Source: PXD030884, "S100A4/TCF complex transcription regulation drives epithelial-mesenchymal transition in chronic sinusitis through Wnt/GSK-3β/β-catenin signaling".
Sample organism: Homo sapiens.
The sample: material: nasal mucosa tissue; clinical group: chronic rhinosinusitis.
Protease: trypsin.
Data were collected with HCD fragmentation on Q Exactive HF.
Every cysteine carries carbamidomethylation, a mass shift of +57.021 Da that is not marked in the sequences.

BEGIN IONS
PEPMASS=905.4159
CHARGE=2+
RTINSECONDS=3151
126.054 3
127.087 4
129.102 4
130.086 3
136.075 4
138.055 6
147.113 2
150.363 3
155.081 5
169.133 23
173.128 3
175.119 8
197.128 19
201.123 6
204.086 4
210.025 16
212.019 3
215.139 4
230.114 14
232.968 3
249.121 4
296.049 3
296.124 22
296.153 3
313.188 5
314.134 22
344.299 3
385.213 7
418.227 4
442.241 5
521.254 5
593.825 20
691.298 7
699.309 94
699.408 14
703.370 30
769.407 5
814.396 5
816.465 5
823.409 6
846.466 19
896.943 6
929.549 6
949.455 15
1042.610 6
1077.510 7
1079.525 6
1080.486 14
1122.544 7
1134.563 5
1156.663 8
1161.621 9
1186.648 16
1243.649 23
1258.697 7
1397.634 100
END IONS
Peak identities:
m/z 175.119: y1 +R
m/z 521.254: y4 +NTM
m/z 949.455: y8
m/z 1080.486: y9 +M
m/z 1397.634: y12 +PGY
m/z 699.309: y12++
m/z 314.134: b3 +DTP
m/z 296.124: b3-H2O
m/z 127.087: internal-PG-CO
m/z 155.081: internal-PG
m/z 169.133: internal-PV-CO
m/z 173.128: internal-TV-CO
m/z 197.128: internal-PV
m/z 201.123: internal-TV
m/z 136.075: imm(Y)
Possible identities: {"DTPVPGYMNNTVNTMR": "90%"}
Mods: none; Theoretical neutral mass: 1808.8186 Da; Precursor error: -0.7 ppm; Backbone bonds with an ion: 6 of 15; Neutral mass: 1808.817 Da; Specificity: one end was not made by the enzyme